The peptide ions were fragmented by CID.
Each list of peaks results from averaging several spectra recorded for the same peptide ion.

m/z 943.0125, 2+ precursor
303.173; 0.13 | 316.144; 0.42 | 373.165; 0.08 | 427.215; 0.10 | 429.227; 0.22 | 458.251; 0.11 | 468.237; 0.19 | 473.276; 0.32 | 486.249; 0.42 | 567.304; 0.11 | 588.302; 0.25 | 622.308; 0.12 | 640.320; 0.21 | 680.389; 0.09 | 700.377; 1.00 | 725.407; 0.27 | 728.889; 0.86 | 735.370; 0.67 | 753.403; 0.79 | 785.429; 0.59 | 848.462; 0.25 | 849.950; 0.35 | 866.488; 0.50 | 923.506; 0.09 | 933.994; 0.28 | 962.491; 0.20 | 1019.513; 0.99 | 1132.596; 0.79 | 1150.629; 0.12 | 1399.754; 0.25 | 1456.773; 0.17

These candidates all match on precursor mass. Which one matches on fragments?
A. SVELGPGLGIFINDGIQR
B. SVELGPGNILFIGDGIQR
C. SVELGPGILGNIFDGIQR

(C)
b and y ions matched in the spectrum: 17 for A, 13 for B and 21 for C.

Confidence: 99%
Marked peaks: 303.173 -> y2+; 316.144 -> b3+; 429.227 -> b4+; 458.251 -> a5+; 468.237 -> b5-H2O+; 473.276 -> y4+; 486.249 -> b5+; 588.302 -> y5+; 622.308 -> b7-H2O+; 640.320 -> b7+; 700.377 -> y13++; 725.407 -> a8+; 728.889 -> y14++; 735.370 -> y6+; 753.403 -> b8+; 785.429 -> y15++; 849.950 -> y16++; 866.488 -> b9+; 923.506 -> b10+; 933.994 -> parent-H2O++; 962.491 -> y8+; 1019.513 -> y9+; 1132.596 -> y10+; 1150.629 -> b12+; 1399.754 -> y13+; 1456.773 -> y14+